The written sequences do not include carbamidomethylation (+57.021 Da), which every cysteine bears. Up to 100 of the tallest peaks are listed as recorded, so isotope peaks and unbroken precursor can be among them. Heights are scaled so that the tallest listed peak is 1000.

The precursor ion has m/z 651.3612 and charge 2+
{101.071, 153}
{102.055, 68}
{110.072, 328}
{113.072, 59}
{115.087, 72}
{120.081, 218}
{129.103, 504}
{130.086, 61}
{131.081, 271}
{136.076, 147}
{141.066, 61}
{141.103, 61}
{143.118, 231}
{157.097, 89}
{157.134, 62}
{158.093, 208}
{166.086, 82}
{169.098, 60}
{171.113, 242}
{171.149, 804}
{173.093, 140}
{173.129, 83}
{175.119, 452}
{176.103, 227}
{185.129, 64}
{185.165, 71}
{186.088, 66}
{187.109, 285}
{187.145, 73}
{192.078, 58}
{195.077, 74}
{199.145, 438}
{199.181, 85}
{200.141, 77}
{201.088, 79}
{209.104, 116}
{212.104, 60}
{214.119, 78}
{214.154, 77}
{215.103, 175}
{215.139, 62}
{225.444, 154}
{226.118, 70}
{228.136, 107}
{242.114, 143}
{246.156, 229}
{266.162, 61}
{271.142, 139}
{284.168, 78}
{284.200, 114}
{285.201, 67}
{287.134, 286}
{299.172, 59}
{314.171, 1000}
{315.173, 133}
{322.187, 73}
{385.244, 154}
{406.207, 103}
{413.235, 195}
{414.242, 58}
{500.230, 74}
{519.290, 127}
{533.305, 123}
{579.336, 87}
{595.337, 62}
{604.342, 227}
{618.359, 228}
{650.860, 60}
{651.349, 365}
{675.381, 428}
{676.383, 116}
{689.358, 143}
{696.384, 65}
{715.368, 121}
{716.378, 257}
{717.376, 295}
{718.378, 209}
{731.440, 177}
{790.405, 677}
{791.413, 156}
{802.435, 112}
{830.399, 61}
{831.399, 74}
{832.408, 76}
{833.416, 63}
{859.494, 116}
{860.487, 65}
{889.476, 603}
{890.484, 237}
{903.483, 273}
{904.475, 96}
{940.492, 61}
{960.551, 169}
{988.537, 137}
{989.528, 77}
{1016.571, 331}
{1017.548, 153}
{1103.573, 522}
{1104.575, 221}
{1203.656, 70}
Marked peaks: 175.119: y1, 533.305: y5, 604.342: y6, 675.381: y7, 790.405: y8, 889.476: y9, 988.537: y10, 1103.573: y11, 199.145: b2, 314.171: b3, 413.235: b4, 158.093: y1-17, 171.149: a2, 385.244: a4, 315.173: b3 M+1, 414.242: b4 M+1, 676.383: y7 M+1, 791.413: y8 M+1, 890.484: y9 M+1, 1104.575: y11 M+1
Peptide call: VVDVVDAATGTVR [high]
Molecular formula: C55H96N16O20; Share of listed intensity explained: 40%; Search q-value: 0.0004; Protein: VWA domain-containing protein (OGH68_12165, A0ABY6I862); Organism: Streptomyces peucetius; Neutral mass: 1300.708 Da; Order not fixed by the main ion series: T9-V12

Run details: Source organism: Streptomyces peucetius subsp. caesius. The peptides result from digestion with trypsin. The instrument was Q Exactive HF, and the fragmentation method was HCD.